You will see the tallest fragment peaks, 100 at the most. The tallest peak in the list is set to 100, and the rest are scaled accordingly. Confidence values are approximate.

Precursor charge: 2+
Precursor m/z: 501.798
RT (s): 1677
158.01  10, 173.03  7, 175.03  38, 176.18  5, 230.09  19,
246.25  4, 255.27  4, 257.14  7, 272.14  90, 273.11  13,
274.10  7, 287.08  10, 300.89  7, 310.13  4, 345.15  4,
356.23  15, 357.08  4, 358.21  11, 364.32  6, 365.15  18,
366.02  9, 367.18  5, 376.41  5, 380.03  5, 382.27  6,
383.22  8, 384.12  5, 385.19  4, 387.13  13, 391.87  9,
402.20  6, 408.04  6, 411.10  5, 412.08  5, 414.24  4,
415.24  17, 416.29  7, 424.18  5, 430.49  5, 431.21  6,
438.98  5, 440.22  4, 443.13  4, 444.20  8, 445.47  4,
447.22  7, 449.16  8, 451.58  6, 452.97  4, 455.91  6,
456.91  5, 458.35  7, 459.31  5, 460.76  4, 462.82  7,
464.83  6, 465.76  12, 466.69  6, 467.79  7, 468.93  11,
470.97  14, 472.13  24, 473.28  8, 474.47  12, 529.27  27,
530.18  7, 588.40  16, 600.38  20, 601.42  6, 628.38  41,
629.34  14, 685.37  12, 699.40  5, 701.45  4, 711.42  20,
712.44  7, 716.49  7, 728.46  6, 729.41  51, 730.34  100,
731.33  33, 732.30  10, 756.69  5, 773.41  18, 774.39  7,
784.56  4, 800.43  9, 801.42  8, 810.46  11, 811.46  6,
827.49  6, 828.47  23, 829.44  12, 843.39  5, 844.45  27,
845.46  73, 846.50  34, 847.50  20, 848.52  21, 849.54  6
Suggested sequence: [TMT6plex]-GQGGVTVR, 99%
Modifications: a TMT 6/10/11-plex tag on the N-terminus
Elemental formula: C39[13C]4H76N13[15N]O13
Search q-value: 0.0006
Order taken from the database: none
Ion assignments: y(1) 175.03, b(1) 287.08, y(3)-NH3 358.21, b(2) 415.24, a(3) 444.20, b(3) 472.13, b(3) isotope 473.28, b(4) 529.27, b(4) isotope 530.18, y(6) 588.40, a(5) 600.38, b(5) 628.38, b(5) isotope 629.34, y(7)-NH3 699.40, b(6)-H2O 711.42, y(7) 716.49, b(6) 729.41, a(7) 800.43, b(7)-H2O 810.46, b(7) 828.47, b(7) isotope 829.44

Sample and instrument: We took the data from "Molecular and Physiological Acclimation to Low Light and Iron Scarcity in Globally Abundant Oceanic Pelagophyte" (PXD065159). Sample origin: Pelagomonas calceolata. Experimental condition: strain: CCMP1756; material: cells; medium: Aquil synthetic seawater; mixed conditions: iron replete, deplete and resupply at high and low light, day and night, plus pooled reference; fraction: 4. Digestion enzyme: trypsin. MS2 spectra: CID, acquired on LTQ Orbitrap Velos. Low-resolution MS/MS; allow 0.5 m/z on fragment masses.